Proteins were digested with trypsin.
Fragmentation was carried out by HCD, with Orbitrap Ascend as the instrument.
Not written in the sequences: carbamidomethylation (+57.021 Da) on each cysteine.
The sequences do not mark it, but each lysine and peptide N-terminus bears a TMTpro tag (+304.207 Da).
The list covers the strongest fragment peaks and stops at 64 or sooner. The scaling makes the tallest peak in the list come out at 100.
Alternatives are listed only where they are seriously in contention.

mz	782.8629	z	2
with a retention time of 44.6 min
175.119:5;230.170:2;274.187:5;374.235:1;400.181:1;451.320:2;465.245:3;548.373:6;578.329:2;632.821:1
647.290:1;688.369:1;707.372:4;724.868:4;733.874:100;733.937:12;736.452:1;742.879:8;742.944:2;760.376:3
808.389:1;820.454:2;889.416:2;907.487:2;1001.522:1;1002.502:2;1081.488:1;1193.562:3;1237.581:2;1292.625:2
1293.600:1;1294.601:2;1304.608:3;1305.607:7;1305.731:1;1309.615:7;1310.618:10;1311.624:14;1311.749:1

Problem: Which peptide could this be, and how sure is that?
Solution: CIELSCGS[+79.9663]VR
Reliability: probable
Close rivals: n/a

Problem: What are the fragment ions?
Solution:
175.119 → y1+
274.187 → y2+
465.245 → b1+
578.329 → b2+
707.372 → b3+
820.454 → b4+
907.487 → b5+
647.290 → y6-H3PO4+
760.376 → y7-H3PO4+
889.416 → y8-H3PO4+
1002.502 → y9-H3PO4+
1193.562 → b8-H3PO4+
1292.625 → b9-H3PO4+
733.874 → precursor-H3PO4++

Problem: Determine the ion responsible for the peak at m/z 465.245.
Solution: m/z 465.245 is labelled b1+, which refers to the first residue (C), charge 1+.

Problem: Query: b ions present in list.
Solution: b1, b2, b3, b4 and b5.

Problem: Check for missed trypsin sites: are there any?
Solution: None were missed.

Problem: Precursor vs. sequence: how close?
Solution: Using the theoretical m/z of 782.8628, one obtains an error of +0.1 ppm.